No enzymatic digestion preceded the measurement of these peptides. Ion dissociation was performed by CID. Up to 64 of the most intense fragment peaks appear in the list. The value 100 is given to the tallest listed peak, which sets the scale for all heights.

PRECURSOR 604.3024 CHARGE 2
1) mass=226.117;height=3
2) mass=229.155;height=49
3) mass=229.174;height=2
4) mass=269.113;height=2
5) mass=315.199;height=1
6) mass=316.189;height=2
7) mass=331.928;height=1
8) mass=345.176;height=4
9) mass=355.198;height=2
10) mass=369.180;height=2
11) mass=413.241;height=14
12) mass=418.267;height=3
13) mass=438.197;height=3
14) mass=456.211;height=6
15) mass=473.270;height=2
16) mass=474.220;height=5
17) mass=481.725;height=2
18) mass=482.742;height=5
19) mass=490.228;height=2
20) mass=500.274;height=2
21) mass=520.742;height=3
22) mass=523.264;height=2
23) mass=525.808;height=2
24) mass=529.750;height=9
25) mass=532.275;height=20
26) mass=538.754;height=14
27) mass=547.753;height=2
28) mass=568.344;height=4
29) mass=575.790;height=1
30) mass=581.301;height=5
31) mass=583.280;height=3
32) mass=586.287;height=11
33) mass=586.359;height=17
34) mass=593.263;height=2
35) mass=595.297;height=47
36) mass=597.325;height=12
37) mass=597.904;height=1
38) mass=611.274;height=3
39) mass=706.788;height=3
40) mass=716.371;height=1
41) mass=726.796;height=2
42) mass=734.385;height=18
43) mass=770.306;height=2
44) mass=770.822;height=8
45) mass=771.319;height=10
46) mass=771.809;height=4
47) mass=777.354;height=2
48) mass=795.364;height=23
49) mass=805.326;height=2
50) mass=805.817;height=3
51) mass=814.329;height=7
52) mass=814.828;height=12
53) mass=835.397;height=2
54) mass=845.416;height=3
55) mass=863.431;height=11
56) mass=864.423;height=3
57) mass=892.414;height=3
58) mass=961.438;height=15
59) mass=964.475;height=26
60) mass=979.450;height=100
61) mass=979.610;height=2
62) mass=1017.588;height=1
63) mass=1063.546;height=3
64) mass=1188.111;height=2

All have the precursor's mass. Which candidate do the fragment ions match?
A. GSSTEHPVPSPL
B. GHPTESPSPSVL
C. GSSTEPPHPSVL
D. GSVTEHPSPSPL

D = GSVTEHPSPSPL.

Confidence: secure, 99%
Peak assignments: 226.117 [b3-H2O+], 229.155 [y2+], 316.189 [y3+], 345.176 [b4+], 369.180 [internal PSPS], 413.241 [y4+], 456.211 [b5-H2O+], 474.220 [b5+], 482.742 [y9++], 490.228 [b10++], 500.274 [y5+], 529.750 [b11-H2O++], 532.275 [y10++], 538.754 [b11++], 575.790 [y11++], 593.263 [b6-H2O+], 595.297 [precursor-H2O++], 597.325 [y6+], 611.274 [b6+], 716.371 [y7-H2O+], 734.385 [y7+], 777.354 [b8-H2O+], 795.364 [b8+], 845.416 [y8-H2O+], 863.431 [y8+], 864.423 [a9+], 892.414 [b9+], 961.438 [b10-H2O+], 964.475 [y9+], 979.450 [b10+], 1063.546 [y10+]